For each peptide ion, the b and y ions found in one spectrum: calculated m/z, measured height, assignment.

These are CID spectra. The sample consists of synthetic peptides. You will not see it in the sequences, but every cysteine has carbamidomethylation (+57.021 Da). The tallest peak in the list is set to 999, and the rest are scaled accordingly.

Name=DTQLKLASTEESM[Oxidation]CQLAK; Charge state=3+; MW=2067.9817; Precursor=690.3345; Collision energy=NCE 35
| 217.082 | 27 | = b2,
| 218.150 | 70 | = y2,
| 230.150 | 24 | = y4^2+,
| 310.165 | 43 | = y5^2+,
| 331.234 | 91 | = y3,
| 345.140 | 31 | = b3,
| 350.205 | 27 | = b6^2+,
| 427.199 | 93 | = y7^2+,
| 429.240 | 62 | = b8^2+,
| 458.225 | 94 | = b4,
| 459.293 | 91 | = y4,
| 491.720 | 65 | = y8^2+,
| 544.285 | 228 | = b10^2+,
| 556.242 | 78 | = y9^2+,
| 586.320 | 126 | = b5,
| 606.765 | 208 | = y10^2+,
| 608.806 | 241 | = b11^2+,
| 619.323 | 383 | = y5,
| 650.281 | 244 | = y11^2+,
| 652.322 | 546 | = b12^2+,
| 685.800 | 3 | = y12^2+,
| 699.404 | 64 | = b6,
| 742.342 | 100 | = y13^2+,
| 766.359 | 175 | = y6,
| 770.441 | 249 | = b7,
| 805.855 | 107 | = b14^2+,
| 806.389 | 273 | = y14^2+,
| 853.391 | 269 | = y7,
| 857.473 | 194 | = b8,
| 862.932 | 215 | = y15^2+,
| 869.885 | 124 | = b15^2+,
| 926.427 | 621 | = b16^2+,
| 926.961 | 621 | = y16^2+,
| 958.520 | 77 | = b9,
| 961.945 | 999 | = b17^2+,
| 977.485 | 30 | = y17^2+,
| 982.433 | 149 | = y8,
| 1087.563 | 46 | = b10,
| 1111.476 | 25 | = y9,
| 1212.524 | 2 | = y10,
| 1216.606 | 44 | = b11,
| 1299.556 | 6 | = y11,
| 1303.638 | 23 | = b12,
| 1450.673 | 4 | = b13,
| 1611.772 | 3 | = y14,
| 1724.856 | 2 | = y15

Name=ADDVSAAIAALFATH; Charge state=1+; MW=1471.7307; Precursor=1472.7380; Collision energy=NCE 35
| 475.230 | 183 | = y4,
| 488.199 | 9 | = b5,
| 559.236 | 93 | = b6,
| 588.314 | 447 | = y5,
| 630.273 | 162 | = b7,
| 659.351 | 411 | = y6,
| 730.388 | 627 | = y7,
| 743.357 | 331 | = b8,
| 814.394 | 651 | = b9,
| 843.472 | 337 | = y8,
| 885.431 | 999 | = b10,
| 914.509 | 265 | = y9,
| 985.547 | 183 | = y10,
| 998.515 | 853 | = b11,
| 1072.579 | 265 | = y11,
| 1145.584 | 729 | = b12,
| 1171.647 | 648 | = y12,
| 1216.621 | 385 | = b13,
| 1286.674 | 741 | = y13,
| 1317.668 | 409 | = b14,
| 1401.701 | 20 | = y14

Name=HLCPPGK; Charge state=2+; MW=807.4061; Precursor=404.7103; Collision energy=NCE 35
| 147.113 | 6 | = y1,
| 204.134 | 7 | = y2,
| 251.150 | 2 | = b2,
| 254.620 | 4 | = b4^2+,
| 279.639 | 3 | = y5^2+,
| 301.187 | 438 | = y3,
| 303.147 | 6 | = b5^2+,
| 331.658 | 23 | = b6^2+,
| 336.181 | 4 | = y6^2+,
| 508.234 | 999 | = b4,
| 558.270 | 2 | = y5,
| 605.286 | 43 | = b5,
| 662.308 | 46 | = b6,
| 671.354 | 1 | = y6

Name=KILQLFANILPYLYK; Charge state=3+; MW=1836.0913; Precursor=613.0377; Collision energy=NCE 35
| 212.134 | 2 | = y3^2+,
| 242.168 | 15 | = b4^2+,
| 242.186 | 15 | = b2,
| 298.710 | 2 | = b5^2+,
| 310.176 | 21 | = y2,
| 342.192 | 113 | = y5^2+,
| 355.270 | 61 | = b3,
| 372.244 | 16 | = b6^2+,
| 398.734 | 153 | = y6^2+,
| 423.260 | 20 | = y3,
| 455.276 | 16 | = y7^2+,
| 464.784 | 83 | = b8^2+,
| 483.329 | 69 | = b4,
| 521.326 | 726 | = b9^2+,
| 547.816 | 33 | = y9^2+,
| 577.868 | 469 | = b10^2+,
| 586.324 | 21 | = y4,
| 596.413 | 97 | = b5,
| 621.350 | 3 | = y10^2+,
| 677.892 | 43 | = y11^2+,
| 683.376 | 999 | = y5,
| 743.481 | 62 | = b6,
| 764.469 | 25 | = b13^2+,
| 796.460 | 690 | = y6,
| 798.463 | 157 | = y13^2+,
| 814.519 | 65 | = b7,
| 846.000 | 41 | = b14^2+,
| 909.544 | 77 | = y7,
| 928.561 | 125 | = b8,
| 1023.587 | 38 | = y8,
| 1041.646 | 144 | = b9,
| 1094.625 | 15 | = y9,
| 1154.730 | 20 | = b10,
| 1241.693 | 1 | = y10,
| 1414.846 | 1 | = b12,
| 1527.930 | 1 | = b13

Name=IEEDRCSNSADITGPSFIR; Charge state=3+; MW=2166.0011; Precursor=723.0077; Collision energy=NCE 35
| 243.134 | 20 | = b2,
| 261.655 | 5 | = y4^2+,
| 288.203 | 20 | = y2,
| 310.182 | 59 | = y5^2+,
| 322.156 | 4 | = b5^2+,
| 338.692 | 12 | = y6^2+,
| 372.177 | 10 | = b3,
| 389.216 | 31 | = y7^2+,
| 402.171 | 5 | = b6^2+,
| 435.271 | 39 | = y3,
| 445.687 | 22 | = b7^2+,
| 445.758 | 22 | = y8^2+,
| 487.203 | 11 | = b4,
| 503.272 | 32 | = y9^2+,
| 522.303 | 29 | = y4,
| 538.790 | 8 | = y10^2+,
| 546.225 | 38 | = b9^2+,
| 581.743 | 132 | = b10^2+,
| 619.356 | 561 | = y5,
| 639.257 | 735 | = b11^2+,
| 639.328 | 735 | = y12^2+,
| 643.305 | 49 | = b5,
| 676.378 | 978 | = y6,
| 682.844 | 29 | = y13^2+,
| 695.799 | 642 | = b12^2+,
| 746.323 | 433 | = b13^2+,
| 774.833 | 293 | = b14^2+,
| 777.425 | 999 | = y7,
| 803.335 | 14 | = b6,
| 823.360 | 3 | = b15^2+,
| 866.876 | 29 | = b16^2+,
| 890.367 | 137 | = b7,
| 890.509 | 137 | = y8,
| 898.423 | 14 | = y16^2+,
| 940.410 | 32 | = b17^2+,
| 962.945 | 110 | = y17^2+,
| 996.952 | 70 | = b18^2+,
| 1004.410 | 39 | = b8,
| 1005.536 | 233 | = y9,
| 1027.466 | 8 | = y18^2+,
| 1076.573 | 29 | = y10,
| 1091.442 | 19 | = b9,
| 1162.479 | 44 | = b10,
| 1163.605 | 34 | = y11,
| 1277.506 | 65 | = b11,
| 1277.648 | 65 | = y12,
| 1390.590 | 27 | = b12,
| 1491.638 | 4 | = b13,
| 1548.659 | 11 | = b14

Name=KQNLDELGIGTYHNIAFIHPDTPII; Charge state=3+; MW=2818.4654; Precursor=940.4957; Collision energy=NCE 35
| 300.161 | 5 | = b5^2+,
| 342.239 | 191 | = y3,
| 371.204 | 18 | = b3,
| 421.224 | 5 | = b7^2+,
| 443.286 | 136 | = y4,
| 449.735 | 9 | = b8^2+,
| 453.258 | 34 | = y8^2+,
| 484.288 | 31 | = b4,
| 506.277 | 59 | = b9^2+,
| 534.788 | 9 | = b10^2+,
| 558.313 | 22 | = y5,
| 562.311 | 10 | = y10^2+,
| 585.312 | 35 | = b11^2+,
| 599.315 | 188 | = b5,
| 618.853 | 4 | = y11^2+,
| 655.366 | 592 | = y6,
| 728.357 | 112 | = b6,
| 735.373 | 354 | = b13^2+,
| 744.404 | 180 | = y13^2+,
| 792.394 | 999 | = b14^2+,
| 792.425 | 999 | = y7,
| 825.936 | 82 | = y14^2+,
| 841.441 | 184 | = b7,
| 848.936 | 816 | = b15^2+,
| 876.459 | 229 | = y15^2+,
| 884.455 | 565 | = b16^2+,
| 904.970 | 143 | = y16^2+,
| 905.509 | 348 | = y8,
| 957.989 | 318 | = b17^2+,
| 961.512 | 48 | = y17^2+,
| 990.023 | 99 | = y18^2+,
| 1011.547 | 204 | = b9,
| 1046.565 | 114 | = y19^2+,
| 1052.578 | 327 | = y9,
| 1068.568 | 138 | = b10,
| 1123.615 | 510 | = y10,
| 1131.587 | 60 | = b20^2+,
| 1168.600 | 251 | = y21^2+,
| 1169.616 | 231 | = b11,
| 1189.100 | 156 | = b21^2+,
| 1225.142 | 27 | = y22^2+,
| 1236.699 | 202 | = y11,
| 1282.163 | 132 | = y23^2+,
| 1288.151 | 20 | = b23^2+,
| 1332.679 | 178 | = b12,
| 1344.693 | 24 | = b24^2+,
| 1350.742 | 197 | = y12,
| 1469.738 | 27 | = b13,
| 1487.801 | 63 | = y13,
| 1583.781 | 3 | = b14,
| 1650.864 | 21 | = y14,
| 1696.865 | 8 | = b15,
| 1751.911 | 7 | = y15,
| 1767.902 | 4 | = b16,
| 1808.933 | 12 | = y16,
| 1914.971 | 4 | = b17,
| 1922.017 | 1 | = y17,
| 1979.039 | 7 | = y18